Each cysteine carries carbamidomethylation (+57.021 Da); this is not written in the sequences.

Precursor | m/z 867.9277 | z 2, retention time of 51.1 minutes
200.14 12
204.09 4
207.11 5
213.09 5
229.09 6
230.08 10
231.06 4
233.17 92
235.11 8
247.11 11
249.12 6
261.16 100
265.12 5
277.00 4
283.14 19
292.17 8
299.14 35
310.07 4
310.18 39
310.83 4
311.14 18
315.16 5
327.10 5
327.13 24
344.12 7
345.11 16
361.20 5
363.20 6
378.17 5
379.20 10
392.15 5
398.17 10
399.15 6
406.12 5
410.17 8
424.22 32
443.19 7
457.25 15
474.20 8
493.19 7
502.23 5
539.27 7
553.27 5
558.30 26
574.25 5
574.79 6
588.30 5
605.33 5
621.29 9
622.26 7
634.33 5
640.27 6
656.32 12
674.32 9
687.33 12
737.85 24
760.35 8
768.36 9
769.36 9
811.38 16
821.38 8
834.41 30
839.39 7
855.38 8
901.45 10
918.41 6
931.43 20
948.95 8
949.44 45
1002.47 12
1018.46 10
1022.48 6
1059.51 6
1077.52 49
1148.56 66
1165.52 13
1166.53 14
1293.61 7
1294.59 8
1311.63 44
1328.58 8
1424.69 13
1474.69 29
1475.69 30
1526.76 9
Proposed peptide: LFYYAKDFETFYK
How sure: secure, 99%
Theoretical neutral mass: 1733.8341 Da
Precursor mass error: +3.9 ppm
Bond coverage: 11 of 12
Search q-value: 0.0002
Assignments:
310.18  y2
457.25  y3
558.30  y4
687.33  y5
834.41  y6
949.44  y7
1077.52  y8
539.27  y8²⁺
1148.56  y9
574.79  y9²⁺
1311.63  y10
656.32  y10²⁺
1474.69  y11
737.85  y11²⁺
811.38  y12²⁺
261.16  b2
424.22  b3
901.45  b7
292.17  y2-H2O
931.43  y7-H2O
1059.51  y8-H2O
1293.61  y10-H2O
1294.59  y10-NH3
233.17  a2
200.14  AK internal
207.11  YA-CO internal
235.11  YA internal
249.12  TF internal
283.14  FY-CO internal
299.14  YY-CO internal
311.14  FY internal
327.13  YY internal
363.20  YAK internal
378.17  FET internal
392.15  DFE internal
474.20  FYY internal
493.19  DFET internal
1475.69  y11 M+1

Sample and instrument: The specimen is from Galleria mellonella. Experimental condition: material: saliva; time: larva; medium: beeswax. The enzyme used for digestion was trypsin. MS/MS acquired on Q Exactive HF.